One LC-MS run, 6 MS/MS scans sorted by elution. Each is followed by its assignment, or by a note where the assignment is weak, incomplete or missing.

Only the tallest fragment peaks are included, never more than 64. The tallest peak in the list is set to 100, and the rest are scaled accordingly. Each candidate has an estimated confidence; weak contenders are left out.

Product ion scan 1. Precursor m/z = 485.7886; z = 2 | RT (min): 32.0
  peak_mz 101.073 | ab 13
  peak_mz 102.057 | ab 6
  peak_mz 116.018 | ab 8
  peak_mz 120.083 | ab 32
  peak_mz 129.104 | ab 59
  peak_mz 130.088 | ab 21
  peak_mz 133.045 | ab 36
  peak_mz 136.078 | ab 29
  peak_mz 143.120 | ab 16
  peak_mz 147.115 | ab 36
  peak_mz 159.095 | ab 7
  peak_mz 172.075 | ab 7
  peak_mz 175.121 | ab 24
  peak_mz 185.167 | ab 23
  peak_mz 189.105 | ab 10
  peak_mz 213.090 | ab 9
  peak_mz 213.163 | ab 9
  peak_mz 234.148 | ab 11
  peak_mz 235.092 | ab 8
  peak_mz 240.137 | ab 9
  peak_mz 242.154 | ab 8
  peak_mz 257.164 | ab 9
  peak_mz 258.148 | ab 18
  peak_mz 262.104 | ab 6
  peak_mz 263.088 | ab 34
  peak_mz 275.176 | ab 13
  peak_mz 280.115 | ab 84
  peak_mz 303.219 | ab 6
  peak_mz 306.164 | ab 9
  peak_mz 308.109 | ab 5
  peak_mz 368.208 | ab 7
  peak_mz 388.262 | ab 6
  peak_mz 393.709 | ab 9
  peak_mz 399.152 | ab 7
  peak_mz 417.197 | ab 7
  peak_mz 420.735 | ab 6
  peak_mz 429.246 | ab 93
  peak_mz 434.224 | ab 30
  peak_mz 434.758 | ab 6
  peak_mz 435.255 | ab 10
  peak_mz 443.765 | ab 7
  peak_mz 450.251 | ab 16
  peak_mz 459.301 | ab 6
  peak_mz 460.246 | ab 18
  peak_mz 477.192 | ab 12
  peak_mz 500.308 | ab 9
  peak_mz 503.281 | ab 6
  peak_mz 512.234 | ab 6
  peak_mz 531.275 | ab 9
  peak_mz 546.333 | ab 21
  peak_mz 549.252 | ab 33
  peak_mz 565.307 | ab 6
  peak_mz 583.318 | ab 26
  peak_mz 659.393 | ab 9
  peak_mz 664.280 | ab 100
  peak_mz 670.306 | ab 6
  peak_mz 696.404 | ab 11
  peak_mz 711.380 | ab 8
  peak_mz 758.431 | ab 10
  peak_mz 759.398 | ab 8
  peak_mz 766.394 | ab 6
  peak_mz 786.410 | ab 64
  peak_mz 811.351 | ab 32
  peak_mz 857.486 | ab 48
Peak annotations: y1 +K (147.115), y2 +Q (275.176), y3 +L (388.262), y4 +A (459.301), y5 +S (546.333), y8 +VT[-18.0106]E (857.486), y8++ (429.246), b2 +IV (213.163), b6 (583.318), b7 +L (696.404), y1-H2O (129.104), y1-NH3 (130.088), y2-H2O (257.164), y2-NH3 (258.148), y8-NH3++ (420.735), b6-H2O (565.307), a2 (185.167), imm. Q (101.073), imm. E (102.057)
Likeliest peptide: IVT[-18.0106]ESALQK
P(correct): 50%
Next best: IVTE[-18.0106]SALQK, probability 35%
The doubt is over which residue is modified.
Source protein: Large ribosomal subunit protein bL17 (rplQ, A0A2R7ZTY5)

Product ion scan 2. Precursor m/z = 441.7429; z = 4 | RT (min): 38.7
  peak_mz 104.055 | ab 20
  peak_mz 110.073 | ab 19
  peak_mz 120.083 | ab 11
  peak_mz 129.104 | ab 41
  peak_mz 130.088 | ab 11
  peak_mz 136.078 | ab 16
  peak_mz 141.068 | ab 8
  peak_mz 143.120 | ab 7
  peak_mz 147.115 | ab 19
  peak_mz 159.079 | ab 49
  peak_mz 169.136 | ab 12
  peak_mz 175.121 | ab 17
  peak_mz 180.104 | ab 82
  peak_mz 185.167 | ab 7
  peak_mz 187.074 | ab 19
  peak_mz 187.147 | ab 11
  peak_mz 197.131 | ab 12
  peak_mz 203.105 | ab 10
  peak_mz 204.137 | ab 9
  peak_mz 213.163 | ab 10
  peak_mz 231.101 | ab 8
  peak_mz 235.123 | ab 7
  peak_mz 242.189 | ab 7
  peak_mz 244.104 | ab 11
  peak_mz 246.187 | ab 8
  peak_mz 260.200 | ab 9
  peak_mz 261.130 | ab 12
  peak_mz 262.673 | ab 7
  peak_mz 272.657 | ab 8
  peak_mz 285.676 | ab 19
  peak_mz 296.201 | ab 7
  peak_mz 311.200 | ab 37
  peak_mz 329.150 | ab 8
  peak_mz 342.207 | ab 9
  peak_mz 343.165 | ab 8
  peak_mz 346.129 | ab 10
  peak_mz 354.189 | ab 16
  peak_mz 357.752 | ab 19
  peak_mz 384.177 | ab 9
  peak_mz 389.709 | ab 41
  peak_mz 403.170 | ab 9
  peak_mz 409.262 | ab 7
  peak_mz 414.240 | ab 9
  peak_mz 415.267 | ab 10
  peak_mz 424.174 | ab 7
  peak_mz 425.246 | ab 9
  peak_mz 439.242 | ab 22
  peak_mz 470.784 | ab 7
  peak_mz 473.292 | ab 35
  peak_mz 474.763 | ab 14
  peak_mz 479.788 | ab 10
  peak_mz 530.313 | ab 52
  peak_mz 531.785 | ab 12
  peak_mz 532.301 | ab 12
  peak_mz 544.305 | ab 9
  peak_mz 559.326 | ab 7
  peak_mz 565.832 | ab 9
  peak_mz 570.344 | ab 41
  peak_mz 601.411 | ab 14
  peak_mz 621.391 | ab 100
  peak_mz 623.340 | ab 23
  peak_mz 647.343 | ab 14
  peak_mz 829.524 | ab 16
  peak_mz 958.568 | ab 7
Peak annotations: y1 +R (175.121), y5 (473.292), y6 +P (570.344), y6++ (285.676), b5 (544.305), b5++ (272.657), b6++ +Y (354.189), b7++ +A (389.709), b8++ +V (439.242), b9++ +A (474.763), b10++ +N (531.785), imm. M (104.055), imm. H (110.073), imm. Y (136.078)
Likeliest peptide: HGVIHYAVANMPGAVAR picked at isotope +1
P(correct): 99%
Next best: -
Modifications: none; Molecular formula: C78H123N25O20S; Explained intensity: 26%; Source protein: Alanine dehydrogenase (ald, A0AAW8RA40)

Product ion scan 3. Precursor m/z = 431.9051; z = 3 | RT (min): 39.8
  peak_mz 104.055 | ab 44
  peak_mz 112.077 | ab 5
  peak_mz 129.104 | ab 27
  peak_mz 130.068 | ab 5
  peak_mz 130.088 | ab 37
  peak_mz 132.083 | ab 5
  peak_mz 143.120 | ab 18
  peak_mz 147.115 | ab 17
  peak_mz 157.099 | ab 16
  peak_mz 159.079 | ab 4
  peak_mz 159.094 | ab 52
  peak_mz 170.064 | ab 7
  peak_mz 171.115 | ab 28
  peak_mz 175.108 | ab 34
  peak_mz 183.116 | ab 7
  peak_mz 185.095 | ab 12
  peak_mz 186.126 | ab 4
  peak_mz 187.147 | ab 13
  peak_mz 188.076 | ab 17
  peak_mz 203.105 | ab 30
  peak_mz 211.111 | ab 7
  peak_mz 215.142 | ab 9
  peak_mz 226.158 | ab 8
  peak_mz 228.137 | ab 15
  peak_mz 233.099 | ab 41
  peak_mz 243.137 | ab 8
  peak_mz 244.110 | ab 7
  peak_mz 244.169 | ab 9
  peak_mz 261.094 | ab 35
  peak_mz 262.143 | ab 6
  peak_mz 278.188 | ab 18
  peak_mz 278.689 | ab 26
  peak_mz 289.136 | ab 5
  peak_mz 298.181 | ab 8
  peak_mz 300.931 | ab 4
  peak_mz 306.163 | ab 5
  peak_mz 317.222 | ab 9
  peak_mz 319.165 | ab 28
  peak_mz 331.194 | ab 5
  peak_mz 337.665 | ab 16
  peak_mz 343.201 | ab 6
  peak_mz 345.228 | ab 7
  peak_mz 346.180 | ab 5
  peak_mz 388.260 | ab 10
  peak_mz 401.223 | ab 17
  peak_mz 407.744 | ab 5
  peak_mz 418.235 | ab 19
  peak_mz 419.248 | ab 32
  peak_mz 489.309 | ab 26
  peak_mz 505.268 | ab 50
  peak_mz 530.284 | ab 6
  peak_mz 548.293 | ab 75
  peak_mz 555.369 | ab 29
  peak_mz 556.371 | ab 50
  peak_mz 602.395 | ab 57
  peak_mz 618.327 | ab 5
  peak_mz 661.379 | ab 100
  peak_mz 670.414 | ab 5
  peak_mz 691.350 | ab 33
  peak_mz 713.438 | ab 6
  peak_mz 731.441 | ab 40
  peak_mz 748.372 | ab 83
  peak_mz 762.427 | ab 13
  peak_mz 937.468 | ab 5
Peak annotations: y1 +K (147.115), y2 +P (244.169), y7 (937.468), b2 +VA (171.115), b3 +G (228.137), y1-H2O (129.104), y1-NH3 (130.088), y2-H2O (226.158), a2 (143.120), imm. W (159.094)
Likeliest peptide: VAGKWWYGTPK picked at isotope +1
P(correct): 70%
Next best: -

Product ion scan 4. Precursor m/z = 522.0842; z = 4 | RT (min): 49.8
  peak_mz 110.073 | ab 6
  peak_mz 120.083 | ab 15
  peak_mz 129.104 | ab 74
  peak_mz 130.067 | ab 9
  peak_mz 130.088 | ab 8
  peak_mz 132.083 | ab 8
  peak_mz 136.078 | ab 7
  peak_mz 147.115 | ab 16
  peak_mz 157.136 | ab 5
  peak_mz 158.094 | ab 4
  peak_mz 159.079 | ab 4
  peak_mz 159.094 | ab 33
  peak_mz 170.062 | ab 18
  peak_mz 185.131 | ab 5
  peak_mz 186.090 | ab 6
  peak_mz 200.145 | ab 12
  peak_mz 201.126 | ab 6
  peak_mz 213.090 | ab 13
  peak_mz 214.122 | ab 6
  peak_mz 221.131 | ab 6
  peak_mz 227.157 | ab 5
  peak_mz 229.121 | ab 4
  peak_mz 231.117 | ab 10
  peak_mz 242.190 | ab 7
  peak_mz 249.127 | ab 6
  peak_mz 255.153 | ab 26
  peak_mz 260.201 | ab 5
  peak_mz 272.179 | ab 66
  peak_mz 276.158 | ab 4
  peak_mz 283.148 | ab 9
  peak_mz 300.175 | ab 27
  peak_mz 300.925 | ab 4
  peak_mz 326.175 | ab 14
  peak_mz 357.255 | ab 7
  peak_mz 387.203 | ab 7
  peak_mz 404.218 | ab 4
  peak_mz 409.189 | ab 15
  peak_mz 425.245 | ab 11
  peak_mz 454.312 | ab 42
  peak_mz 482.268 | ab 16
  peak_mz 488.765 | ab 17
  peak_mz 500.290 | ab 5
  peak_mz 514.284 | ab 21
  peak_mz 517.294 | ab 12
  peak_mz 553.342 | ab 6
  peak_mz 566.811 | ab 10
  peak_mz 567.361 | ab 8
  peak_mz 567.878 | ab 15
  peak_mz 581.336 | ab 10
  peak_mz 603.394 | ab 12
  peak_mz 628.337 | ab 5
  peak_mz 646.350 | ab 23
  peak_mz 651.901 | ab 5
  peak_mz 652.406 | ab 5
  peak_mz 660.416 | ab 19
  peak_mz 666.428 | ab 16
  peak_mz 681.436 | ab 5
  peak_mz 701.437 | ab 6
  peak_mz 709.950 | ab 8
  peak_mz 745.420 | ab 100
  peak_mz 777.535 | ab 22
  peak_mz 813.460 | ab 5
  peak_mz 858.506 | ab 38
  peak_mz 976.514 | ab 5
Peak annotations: y1 +K (147.115), y2 +I (260.201), y3 +P (357.255), y4 +P (454.312), y7 +PLL (777.535), y11++ (567.878), y12++ +A (603.394), y13++ +N (660.416), y14++ +V (709.950), b2 +IK (242.190), b5 +PDI (567.361), b6 +V (666.428), y1-H2O (129.104), y1-NH3 (130.088), y13-NH3++ (651.901), y14-NH3++ (701.437), y13-NH3++ isotope (652.406)
Likeliest peptide: IKPDIVVNATGAKPLLPPIK picked at isotope +1
P(correct): 90%
Next best: -
Modifications: none; Molecular formula: C98H170N24O25; Explained intensity: 29%

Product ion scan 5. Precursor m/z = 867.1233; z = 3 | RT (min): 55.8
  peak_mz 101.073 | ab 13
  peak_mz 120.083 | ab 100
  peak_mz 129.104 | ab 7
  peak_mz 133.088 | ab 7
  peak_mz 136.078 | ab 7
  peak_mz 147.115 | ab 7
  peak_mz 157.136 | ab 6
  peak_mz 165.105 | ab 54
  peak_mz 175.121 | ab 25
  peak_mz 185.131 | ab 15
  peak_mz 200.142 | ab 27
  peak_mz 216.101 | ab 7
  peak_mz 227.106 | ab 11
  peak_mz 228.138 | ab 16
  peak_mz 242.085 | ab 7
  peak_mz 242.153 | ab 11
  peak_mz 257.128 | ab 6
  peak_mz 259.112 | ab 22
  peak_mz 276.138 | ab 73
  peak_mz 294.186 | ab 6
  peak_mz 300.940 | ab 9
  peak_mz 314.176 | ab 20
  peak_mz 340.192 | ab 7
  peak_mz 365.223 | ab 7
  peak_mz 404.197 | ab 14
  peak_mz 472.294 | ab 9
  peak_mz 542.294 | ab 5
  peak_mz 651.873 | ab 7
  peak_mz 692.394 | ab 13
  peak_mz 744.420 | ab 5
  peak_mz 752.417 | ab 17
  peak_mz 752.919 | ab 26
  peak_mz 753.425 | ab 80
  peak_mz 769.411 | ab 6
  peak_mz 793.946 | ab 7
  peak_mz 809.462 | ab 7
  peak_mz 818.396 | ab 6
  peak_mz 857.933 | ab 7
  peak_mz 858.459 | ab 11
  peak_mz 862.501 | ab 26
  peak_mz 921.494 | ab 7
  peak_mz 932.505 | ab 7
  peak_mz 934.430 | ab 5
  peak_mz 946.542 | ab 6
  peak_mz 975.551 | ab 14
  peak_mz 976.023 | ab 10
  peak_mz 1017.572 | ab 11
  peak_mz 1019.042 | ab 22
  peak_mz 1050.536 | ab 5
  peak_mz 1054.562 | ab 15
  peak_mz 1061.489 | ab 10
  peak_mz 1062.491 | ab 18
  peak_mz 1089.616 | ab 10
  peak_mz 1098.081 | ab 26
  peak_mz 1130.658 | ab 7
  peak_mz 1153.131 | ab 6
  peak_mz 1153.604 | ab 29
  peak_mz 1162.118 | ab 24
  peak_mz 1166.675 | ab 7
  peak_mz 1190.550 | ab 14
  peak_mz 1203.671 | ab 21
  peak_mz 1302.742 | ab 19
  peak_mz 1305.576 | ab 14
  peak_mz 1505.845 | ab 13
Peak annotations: y1 +R (175.121), y5 (692.394), y7 +GI (862.501), y10 +NNL (1203.671), y11 +V (1302.742), y11++ (651.873), y14++ +NGI (793.946), y18++ (1019.042), y19++ +A (1054.562), y20++ +S (1098.081), y21++ +Q (1162.118), b2 +FQ (276.138), b3 +Q (404.197), y21-NH3++ (1153.604), b2-NH3 (259.112), imm. Q (101.073), imm. F (120.083)
Likeliest peptide: FQQSASSEFNGIVNNLGINQFKR picked at isotope +1
P(correct): 99%
Next best: -
Modifications: none; Molecular formula: C114H176N34O36; Explained intensity: 44%

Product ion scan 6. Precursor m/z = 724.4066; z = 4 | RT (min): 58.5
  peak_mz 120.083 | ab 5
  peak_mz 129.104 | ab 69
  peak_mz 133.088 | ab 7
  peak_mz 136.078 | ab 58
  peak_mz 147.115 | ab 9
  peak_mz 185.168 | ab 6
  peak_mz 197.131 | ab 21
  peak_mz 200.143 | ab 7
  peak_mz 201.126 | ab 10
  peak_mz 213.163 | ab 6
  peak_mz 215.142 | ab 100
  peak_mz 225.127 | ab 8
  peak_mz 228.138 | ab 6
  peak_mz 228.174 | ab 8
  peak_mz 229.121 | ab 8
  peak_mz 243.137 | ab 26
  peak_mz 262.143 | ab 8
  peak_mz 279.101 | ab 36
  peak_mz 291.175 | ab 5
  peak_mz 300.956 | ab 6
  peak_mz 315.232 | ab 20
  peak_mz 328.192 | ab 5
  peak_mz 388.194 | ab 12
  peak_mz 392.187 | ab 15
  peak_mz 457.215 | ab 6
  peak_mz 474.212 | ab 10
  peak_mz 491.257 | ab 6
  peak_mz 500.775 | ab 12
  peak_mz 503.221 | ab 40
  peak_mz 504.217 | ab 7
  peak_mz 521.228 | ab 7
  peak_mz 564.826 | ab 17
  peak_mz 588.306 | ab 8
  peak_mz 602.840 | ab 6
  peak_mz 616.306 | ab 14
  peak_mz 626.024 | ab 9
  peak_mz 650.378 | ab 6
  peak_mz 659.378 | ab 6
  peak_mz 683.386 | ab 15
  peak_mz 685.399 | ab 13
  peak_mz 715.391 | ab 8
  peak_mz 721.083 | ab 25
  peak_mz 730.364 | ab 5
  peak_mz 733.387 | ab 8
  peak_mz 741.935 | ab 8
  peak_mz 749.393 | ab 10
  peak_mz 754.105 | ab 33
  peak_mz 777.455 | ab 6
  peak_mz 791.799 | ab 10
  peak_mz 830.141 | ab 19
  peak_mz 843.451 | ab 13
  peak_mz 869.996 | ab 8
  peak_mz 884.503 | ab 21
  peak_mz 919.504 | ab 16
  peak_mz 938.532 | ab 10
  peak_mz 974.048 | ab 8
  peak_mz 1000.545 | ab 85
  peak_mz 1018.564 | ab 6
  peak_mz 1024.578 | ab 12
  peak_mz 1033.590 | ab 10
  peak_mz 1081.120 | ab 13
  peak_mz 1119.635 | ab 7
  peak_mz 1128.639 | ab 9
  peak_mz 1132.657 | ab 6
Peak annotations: y1 +K (147.115), y2 +D (262.143), y10 (1000.545), y10++ (500.775), y11 +K (1128.639), y11++ (564.826), y14++ +AAV (685.399), y15++ +L (741.935), y16++ +A (777.455), y18++ +NA (869.996), y19++ +H (938.532), y19+++ (626.024), y20++ +A (974.048), y23+++ +VLT (754.105), y24+++ +I (791.799), y25+++ +D (830.141), y26+++ +Y (884.503), b2 +EI (243.137), b4 +YD (521.228), b6 +IV (733.387), b9 +LTA (1018.564), b20++ (1024.578), b20+++ (683.386), b21++ +I (1081.120), b21+++ (721.083), y1-H2O (129.104), b2-H2O (225.127), b3-H2O (388.194), b4-H2O (503.221), b5-H2O (616.306), a2 (215.142), int(IV-CO) (185.168), int(DI-CO) (201.126), int(IV) (213.163), int(VK) (228.174), int(DI) (229.121), int(YD) (279.101), int(DIV) (328.192), int(IYD) (392.187), int(YDIV) (491.257), imm. Y (136.078)
Likeliest peptide: EIYDIVLTAHNAALAAVKPGITAGELDK picked at isotope +1
P(correct): 99%
Next best: -
Modifications: none; Molecular formula: C130H213N33O41; Explained intensity: 80%

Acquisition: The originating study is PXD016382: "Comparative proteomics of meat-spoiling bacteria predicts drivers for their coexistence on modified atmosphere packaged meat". The digest was prepared with trypsin. MS/MS on Q Exactive HF-X, fragmentation by HCD.